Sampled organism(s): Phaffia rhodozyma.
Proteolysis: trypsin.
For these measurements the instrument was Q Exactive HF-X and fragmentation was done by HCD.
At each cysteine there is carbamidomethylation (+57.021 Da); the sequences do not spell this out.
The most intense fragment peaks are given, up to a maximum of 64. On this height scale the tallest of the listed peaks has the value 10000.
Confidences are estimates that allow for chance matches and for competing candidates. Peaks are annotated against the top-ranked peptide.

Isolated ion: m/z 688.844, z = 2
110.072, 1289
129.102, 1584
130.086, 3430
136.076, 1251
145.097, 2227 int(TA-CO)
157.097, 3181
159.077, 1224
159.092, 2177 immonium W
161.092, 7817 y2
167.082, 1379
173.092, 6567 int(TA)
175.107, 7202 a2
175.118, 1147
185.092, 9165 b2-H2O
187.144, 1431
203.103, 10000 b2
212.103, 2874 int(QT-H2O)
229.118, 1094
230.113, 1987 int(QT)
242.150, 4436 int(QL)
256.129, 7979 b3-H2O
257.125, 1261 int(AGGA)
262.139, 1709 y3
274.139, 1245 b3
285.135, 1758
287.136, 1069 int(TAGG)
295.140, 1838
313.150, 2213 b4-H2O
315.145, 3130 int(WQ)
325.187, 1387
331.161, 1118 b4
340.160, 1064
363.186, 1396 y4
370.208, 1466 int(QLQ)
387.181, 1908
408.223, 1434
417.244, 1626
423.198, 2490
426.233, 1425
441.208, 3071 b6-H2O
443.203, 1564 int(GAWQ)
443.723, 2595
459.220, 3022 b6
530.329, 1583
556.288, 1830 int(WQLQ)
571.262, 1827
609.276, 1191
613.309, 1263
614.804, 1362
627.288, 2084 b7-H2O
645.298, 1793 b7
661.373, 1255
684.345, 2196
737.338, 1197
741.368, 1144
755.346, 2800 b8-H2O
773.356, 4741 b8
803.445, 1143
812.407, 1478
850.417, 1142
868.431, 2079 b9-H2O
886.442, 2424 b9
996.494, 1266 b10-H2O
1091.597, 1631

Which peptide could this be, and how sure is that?
TTAGGAWQLQTTAA
Certainty: 0.99